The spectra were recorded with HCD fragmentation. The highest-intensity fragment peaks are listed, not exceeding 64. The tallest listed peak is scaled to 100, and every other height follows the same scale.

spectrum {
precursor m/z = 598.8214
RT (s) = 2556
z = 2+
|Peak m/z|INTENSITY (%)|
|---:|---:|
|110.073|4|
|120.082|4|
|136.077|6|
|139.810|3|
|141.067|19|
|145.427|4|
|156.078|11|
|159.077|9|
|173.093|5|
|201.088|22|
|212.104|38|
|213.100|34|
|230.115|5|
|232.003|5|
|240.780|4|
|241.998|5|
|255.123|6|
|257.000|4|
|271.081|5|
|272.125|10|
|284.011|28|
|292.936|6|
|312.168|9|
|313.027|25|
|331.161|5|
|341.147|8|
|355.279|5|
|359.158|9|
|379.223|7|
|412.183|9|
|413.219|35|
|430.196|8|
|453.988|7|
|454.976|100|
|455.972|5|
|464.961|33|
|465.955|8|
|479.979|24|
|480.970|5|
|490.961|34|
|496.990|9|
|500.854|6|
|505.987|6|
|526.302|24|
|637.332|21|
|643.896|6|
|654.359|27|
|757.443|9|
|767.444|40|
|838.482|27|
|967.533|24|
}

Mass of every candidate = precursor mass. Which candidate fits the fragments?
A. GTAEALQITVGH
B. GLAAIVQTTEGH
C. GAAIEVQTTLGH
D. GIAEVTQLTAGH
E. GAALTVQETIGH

A, i.e. GTAEALQITVGH.

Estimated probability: 99%
Interpreted peaks:
156.078	y1
213.100	y2
312.168	y3
413.219	y4
526.302	y5
654.359	y6
767.444	y7
838.482	y8
967.533	y9
159.077	b2
230.115	b3
359.158	b4
430.196	b5
637.332	y6-17
141.067	b2-18
212.104	b3-18
341.147	b4-18
412.183	b5-18
331.161	a4
173.093	int TA
201.088	int AE
272.125	int AEA
110.073	H immonium